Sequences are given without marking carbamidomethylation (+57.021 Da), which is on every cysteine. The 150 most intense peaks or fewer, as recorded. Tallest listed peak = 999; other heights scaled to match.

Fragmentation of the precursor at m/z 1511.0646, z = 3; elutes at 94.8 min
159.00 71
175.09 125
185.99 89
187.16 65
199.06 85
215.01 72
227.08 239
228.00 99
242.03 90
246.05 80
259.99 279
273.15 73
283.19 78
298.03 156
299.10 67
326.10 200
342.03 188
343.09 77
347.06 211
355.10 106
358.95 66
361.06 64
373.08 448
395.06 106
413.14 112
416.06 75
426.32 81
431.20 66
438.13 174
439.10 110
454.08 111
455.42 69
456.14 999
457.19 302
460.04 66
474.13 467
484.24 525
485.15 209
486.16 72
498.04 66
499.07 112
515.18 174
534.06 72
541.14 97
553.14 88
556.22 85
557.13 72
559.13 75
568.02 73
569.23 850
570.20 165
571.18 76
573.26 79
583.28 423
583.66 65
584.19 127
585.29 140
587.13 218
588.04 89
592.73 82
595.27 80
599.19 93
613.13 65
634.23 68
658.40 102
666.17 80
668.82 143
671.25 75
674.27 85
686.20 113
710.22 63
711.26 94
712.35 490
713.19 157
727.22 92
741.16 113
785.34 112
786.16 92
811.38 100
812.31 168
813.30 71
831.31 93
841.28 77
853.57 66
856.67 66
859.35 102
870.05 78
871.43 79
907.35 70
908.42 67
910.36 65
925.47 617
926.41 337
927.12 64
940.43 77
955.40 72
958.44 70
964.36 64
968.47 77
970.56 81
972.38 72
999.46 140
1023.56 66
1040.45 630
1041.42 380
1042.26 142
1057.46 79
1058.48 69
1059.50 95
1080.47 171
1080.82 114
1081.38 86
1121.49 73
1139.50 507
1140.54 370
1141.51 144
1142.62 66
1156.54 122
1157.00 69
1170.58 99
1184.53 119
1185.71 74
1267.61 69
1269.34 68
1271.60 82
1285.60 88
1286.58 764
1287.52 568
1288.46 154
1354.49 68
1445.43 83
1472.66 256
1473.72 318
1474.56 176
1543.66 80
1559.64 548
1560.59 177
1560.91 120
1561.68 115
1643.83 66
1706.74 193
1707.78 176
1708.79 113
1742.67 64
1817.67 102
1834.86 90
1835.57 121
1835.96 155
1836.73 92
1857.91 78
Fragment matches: {"175.09": "y1", "242.03": "b2-H2O", "246.05": "y2", "259.99": "b2", "347.06": "y3", "355.10": "b3-H2O", "373.08": "b3", "456.14": "b4-H2O", "457.19": "b4-H2O isotope", "474.13": "b4", "484.24": "y4", "485.15": "y4 isotope", "569.23": "b5-H2O", "570.20": "b5-H2O isotope", "583.28": "y5", "587.13": "b5", "588.04": "b5 isotope", "592.73": "b11++", "674.27": "b6", "712.35": "y6", "713.19": "y6 isotope", "811.38": "y7", "841.28": "b8-H2O", "859.35": "b8", "907.35": "y8-H2O", "925.47": "y8", "926.41": "y8 isotope", "1040.45": "y9", "1041.42": "y9 isotope", "1057.46": "a10", "1080.47": "y18++", "1121.49": "y10-H2O", "1139.50": "y10", "1140.54": "y10 isotope", "1156.54": "a11", "1184.53": "b11", "1185.71": "b11 isotope", "1285.60": "b12", "1286.58": "y11", "1287.52": "y11 isotope", "1472.66": "y12", "1543.66": "y27++", "1559.64": "y13", "1560.59": "y13 isotope", "1643.83": "b15", "1706.74": "y14", "1707.78": "y14 isotope", "1834.86": "y15", "1857.91": "b17"}
Best hit: (carb)-DTLTISGKPEVTCVVVDVGQDDPEVQFSWFVDNVEVHTAR
Estimated probability: 90%
Mods: carbamylation on the N-terminus
Mass error: +1.6 ppm
Intensity explained: 58%
Bonds covered: 27 of 39
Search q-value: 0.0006
Measured neutral mass: 4530.172 Da
Residues the ladder does not order: D1-T2, G7-K8, P9-V11, V16-D17, V18-D22, P23-V25

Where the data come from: Protein cleavage by trypsin. The data were collected using HCD fragmentation. MS2 resolution: low (0.5 m/z tolerance).